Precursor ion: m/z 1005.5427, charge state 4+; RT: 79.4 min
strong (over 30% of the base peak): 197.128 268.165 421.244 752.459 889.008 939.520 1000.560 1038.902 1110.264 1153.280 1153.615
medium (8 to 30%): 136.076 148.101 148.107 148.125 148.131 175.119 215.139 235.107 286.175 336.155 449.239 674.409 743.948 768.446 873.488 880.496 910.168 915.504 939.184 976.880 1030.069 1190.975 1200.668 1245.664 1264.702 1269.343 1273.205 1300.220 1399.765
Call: ITAYIEDVDALAQAGADIIAIDGTDRPRPVPVETLLAR (fairly confident)
Monoisotopic mass: 4018.1375 Da
Mass error: +1.0 ppm
Matched intensity: 86%
Bond coverage: 15 of 37
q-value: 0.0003
Precursor neutral mass: 4018.142 Da
Residues whose order the peaks leave open: I1-T2, D7-V8, Q13-A14, G15-D22, G23-D25, P27-A37
Interpreted peaks:
| m/z | ion |
|---|---|
| 1153.615 | y33^3+ 13C |
| 889.008 | y16^2+ |
| 268.165 | b3-18 |
| 752.459 | y13^2+ |
| 197.128 | b2-18 |
| 939.520 | y27^3+ 13C |
| 1038.902 | y30^3+ |
| 1153.280 | y33^3+ |
| 421.244 | a4 |
| 1000.560 | y29^3+ |
| 1110.264 | y32^3+ |
| 449.239 | b4 |
| 1190.975 | y34^3+ |
| 136.076 | Imm-Y |
| 880.496 | y16-17^2+ |
| 976.880 | y28^3+ |
| 915.504 | y26^3+ |
| 1300.220 | y25-17^2+ |
| 215.139 | b2 |
| 175.119 | y1 |
| 286.175 | b3 |
| 1264.702 | y24-17^2+ |
| 336.155 | TAY internal |
| 743.948 | y13-17^2+ |
| 939.184 | y27^3+ |
| 1200.668 | y22-17^2+ |
| 235.107 | AY internal |
| 674.409 | y12^2+ |
| 1273.205 | y24^2+ |
| 1399.765 | y27-17^2+ |
| 1030.069 | y19-17^2+ |

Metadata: Biological source: Escherichia coli. Sample conditions: material: Fanconi anaemia monoubiquitin ligase complex; extract: SCX fractionation; fraction: SCX 25 to 28. The proteins had been digested by trypsin. Acquisition instrument: Q Exactive.